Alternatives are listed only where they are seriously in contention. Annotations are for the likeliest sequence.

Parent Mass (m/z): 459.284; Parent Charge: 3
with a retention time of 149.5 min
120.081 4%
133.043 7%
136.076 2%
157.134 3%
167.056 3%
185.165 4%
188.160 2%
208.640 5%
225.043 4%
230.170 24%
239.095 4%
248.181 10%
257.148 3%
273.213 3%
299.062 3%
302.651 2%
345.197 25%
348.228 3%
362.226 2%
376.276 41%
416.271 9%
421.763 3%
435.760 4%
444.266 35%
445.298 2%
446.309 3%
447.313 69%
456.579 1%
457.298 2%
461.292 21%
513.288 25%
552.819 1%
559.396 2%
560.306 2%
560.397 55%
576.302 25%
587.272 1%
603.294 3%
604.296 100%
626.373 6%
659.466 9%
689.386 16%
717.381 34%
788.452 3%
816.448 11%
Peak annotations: 133.043 immonium C(cam); 230.170 whole tag; 345.197 b1; 376.276 y1; 416.271 a2; 444.266 b2; 447.313 y2; 560.397 y3; 576.302 a3; 604.296 b3; 659.466 y4; 689.386 a4; 717.381 b4; 788.452 a5; 816.448 b5
Proposed peptide: (tmt)-DVC(cam)IVLAK(tmt)
Match probability: 99%
Mods: a TMT 6/10/11-plex tag on the N-terminus, carbamidomethylation on C3 and a TMT 6/10/11-plex tag on K8 | Elemental formula: C56[13C]8H112N12[15N]2O16S | Monoisotopic mass: 1374.8311 Da | Bonds covered: 7 of 7 | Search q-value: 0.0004 | Protein: Charged multivesicular body protein 3 (CHMP3, Q9Y3E7) | Organism: Homo sapiens

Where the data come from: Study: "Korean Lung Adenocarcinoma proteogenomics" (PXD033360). Sample: Homo sapiens. Sample conditions: material: lung tissue; clinical group: never-smoker lung adenocarcinoma without EGFR or ALK alteration; extract: tryptic peptides, high-pH reversed-phase fraction, global proteome; fraction: 11. Proteolytic enzyme: trypsin. Mass spectrometer Q Exactive, fragmentation HCD.